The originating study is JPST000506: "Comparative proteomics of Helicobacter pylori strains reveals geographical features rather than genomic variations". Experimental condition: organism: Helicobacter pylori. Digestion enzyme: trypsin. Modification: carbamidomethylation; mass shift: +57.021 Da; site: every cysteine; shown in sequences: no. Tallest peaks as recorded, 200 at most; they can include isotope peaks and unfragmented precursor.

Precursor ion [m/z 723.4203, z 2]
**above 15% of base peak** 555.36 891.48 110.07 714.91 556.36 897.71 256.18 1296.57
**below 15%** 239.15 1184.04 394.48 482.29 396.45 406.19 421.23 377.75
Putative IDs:
#1 VRHAVVNDLPLGR (prob. 60%)
#2 something else (prob. 40%)
Peak annotations: y5 at 555.36, b2 at 256.18, b8 at 891.48, b2-NH3 at 239.15, precursor-NH3++ at 714.91, imm(H) at 110.07, y5 iso1 at 556.36